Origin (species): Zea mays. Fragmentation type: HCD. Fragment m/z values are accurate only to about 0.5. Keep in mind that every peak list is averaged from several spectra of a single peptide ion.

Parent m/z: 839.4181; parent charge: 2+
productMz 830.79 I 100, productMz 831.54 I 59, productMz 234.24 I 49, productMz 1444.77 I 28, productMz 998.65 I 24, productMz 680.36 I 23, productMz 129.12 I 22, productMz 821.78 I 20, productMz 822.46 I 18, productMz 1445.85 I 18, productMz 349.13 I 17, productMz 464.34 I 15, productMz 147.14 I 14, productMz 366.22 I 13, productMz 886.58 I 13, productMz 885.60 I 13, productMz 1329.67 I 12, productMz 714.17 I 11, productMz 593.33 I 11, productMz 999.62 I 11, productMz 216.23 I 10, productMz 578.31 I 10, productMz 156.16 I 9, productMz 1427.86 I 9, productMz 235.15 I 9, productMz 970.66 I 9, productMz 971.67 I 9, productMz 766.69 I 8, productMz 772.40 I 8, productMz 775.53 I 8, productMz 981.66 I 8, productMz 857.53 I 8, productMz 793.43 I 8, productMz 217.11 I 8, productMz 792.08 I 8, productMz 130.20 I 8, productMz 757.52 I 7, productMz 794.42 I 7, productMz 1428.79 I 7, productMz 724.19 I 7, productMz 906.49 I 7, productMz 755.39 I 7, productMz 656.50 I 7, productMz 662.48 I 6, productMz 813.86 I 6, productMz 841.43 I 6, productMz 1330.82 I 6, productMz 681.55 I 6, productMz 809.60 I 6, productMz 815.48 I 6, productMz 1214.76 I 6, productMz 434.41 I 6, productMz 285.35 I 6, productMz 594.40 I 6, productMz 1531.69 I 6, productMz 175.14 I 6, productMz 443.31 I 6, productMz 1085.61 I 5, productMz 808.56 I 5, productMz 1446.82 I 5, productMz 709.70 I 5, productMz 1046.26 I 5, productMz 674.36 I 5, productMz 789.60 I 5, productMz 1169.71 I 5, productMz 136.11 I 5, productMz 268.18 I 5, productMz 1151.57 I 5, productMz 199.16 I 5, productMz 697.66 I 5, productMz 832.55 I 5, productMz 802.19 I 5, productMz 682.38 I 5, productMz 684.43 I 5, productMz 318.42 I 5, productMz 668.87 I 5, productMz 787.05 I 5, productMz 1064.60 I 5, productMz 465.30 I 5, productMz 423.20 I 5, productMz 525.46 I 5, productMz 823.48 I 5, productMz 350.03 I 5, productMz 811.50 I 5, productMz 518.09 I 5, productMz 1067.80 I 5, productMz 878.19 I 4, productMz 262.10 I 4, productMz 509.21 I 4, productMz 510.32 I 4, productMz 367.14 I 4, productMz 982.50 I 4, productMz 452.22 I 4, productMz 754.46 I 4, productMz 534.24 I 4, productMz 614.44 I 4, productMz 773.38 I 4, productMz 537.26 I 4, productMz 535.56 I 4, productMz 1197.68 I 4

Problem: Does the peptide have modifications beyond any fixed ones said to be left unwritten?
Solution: No.

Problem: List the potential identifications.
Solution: QRELSGTLLSEDDSK
Probability: 99%

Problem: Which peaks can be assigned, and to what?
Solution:
147.14	y1
234.24	y2
349.13	y3
464.34	y4
593.33	y5
680.36	y6
793.43	y7
906.49	y8
1064.60	y10
1151.57	y11
285.35	b2
614.44	b5
772.40	b7
885.60	b8
998.65	b9
1085.61	b10
1214.76	b11
1329.67	b12
1444.77	b13
129.12	y1-H2O
216.23	y2-H2O
268.18	b2-NH3
754.46	b7-H2O
755.39	b7-NH3
981.66	b9-NH3
1197.68	b11-NH3
857.53	a8
970.66	a9
766.69	b14++ or y14-H2O++
830.79	parent-H2O++
350.03	y3 M+1
465.30	y4 M+1
681.55	y6 M+1
773.38	b7 M+1
982.50	b9-NH3 M+1
999.62	b9 M+1
1330.82	b12 M+1
1445.85	b13 M+1

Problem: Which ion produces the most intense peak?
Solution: The peak at m/z 830.79 is assigned to parent-H2O++, which represents the whole peptide after loss of water.